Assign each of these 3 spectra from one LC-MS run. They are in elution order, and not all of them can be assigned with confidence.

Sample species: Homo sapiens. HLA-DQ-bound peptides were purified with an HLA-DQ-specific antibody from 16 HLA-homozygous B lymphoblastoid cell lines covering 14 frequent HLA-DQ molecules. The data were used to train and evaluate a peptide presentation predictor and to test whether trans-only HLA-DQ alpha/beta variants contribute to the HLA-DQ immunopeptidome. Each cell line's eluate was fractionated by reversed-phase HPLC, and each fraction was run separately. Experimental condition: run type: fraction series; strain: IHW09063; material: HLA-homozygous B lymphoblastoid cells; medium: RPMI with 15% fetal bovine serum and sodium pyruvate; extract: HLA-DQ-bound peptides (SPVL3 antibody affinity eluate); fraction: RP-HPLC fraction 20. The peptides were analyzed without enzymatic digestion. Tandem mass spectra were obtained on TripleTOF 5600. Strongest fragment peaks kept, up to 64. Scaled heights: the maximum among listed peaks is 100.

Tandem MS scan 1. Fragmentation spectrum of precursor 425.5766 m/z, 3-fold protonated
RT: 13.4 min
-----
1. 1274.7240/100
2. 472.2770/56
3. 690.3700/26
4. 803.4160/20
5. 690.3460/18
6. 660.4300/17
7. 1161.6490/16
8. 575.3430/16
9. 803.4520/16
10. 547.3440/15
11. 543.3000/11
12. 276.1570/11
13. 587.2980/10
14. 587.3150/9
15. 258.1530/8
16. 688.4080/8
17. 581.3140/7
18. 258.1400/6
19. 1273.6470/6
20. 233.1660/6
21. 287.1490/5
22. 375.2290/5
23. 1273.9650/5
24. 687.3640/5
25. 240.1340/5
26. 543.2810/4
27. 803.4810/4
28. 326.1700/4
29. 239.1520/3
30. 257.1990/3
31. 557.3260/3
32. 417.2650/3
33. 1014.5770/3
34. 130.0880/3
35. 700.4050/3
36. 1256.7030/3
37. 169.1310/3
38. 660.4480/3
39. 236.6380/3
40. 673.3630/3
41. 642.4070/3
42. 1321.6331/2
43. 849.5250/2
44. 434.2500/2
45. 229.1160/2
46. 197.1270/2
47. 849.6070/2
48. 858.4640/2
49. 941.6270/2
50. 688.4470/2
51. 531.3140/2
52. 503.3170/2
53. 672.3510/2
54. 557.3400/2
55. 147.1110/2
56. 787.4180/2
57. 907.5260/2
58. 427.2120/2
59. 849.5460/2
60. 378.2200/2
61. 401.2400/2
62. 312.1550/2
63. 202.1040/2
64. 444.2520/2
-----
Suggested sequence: LFRGTLDPVEK
Confidence: near certain
Calculated monoisotopic mass: 1273.7030 Da | Mass error: +3.9 ppm | Cleavages seen: 10 of 10
Labelled peaks: 130.0880 y1-NH3 | 147.1110 y1 | 233.1660 a2 | 236.6380 y4++ | 258.1400 y2-H2O | 276.1570 y2 | 312.1550 internal DPV | 326.1700 internal LDP | 375.2290 y3 | 401.2400 y7++ | 417.2650 b3 | 472.2770 y4 | 547.3440 a5 | 557.3260 b5-H2O | 575.3430 b5 | 581.3140 y10++ | 587.2980 y5 | 660.4300 a6 | 688.4080 b6 | 700.4050 y6 | 803.4520 b7 | 858.4640 y8 | 1014.5770 y9 | 1161.6490 y10 | 1274.7240 p

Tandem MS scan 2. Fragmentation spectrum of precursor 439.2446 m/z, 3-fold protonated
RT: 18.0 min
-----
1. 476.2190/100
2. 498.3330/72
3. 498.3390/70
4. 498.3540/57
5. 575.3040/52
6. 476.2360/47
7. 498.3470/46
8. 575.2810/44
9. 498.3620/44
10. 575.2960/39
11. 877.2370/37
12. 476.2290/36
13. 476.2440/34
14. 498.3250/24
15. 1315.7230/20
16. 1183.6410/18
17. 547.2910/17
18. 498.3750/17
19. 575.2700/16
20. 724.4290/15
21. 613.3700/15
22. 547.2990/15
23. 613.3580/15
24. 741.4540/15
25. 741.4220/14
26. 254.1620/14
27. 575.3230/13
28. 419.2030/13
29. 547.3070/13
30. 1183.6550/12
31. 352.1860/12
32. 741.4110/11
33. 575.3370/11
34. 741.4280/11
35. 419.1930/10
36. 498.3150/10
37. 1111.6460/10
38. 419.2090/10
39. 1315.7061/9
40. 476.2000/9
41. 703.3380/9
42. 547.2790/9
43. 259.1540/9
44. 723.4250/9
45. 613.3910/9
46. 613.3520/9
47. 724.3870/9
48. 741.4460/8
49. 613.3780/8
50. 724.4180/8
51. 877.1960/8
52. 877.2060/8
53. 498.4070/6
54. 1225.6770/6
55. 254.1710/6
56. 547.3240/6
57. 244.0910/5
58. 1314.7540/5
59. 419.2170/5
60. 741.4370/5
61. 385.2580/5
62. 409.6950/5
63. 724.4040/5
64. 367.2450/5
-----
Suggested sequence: RFDGVQDPRIL
Confidence: very likely
Calculated monoisotopic mass: 1314.7044 Da | Mass error: +5.7 ppm | Cleavages seen: 5 of 10
Labelled peaks: 352.1860 b6++ | 409.6950 b7++ | 419.2030 b3 | 476.2290 b4 | 498.3390 y4 | 547.2990 a5 | 575.2960 b5 | 613.3700 y5 | 703.3380 b6 | 723.4250 y6-H2O | 724.4040 y6-NH3 | 724.4180 y6-H2O isotope | 741.4280 y6 | 1315.7230 p

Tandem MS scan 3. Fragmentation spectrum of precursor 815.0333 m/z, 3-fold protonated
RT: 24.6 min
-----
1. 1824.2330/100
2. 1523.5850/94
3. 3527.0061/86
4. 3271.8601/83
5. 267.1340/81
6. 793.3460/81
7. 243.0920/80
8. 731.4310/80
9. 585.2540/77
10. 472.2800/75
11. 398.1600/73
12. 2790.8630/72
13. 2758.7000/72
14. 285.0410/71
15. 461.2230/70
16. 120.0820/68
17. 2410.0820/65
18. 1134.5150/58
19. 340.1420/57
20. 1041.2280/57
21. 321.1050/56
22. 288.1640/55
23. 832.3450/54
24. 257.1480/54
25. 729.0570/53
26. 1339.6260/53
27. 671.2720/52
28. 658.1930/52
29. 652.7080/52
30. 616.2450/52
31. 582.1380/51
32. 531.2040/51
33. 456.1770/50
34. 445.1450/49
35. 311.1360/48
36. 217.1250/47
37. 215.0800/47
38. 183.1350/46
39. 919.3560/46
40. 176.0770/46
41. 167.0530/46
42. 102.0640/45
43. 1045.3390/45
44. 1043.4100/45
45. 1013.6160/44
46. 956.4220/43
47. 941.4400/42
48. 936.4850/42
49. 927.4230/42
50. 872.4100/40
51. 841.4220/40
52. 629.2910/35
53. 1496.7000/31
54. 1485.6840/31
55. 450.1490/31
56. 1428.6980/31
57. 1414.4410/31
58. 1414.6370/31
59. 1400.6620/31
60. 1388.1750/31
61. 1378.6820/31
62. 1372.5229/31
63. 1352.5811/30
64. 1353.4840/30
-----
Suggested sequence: none found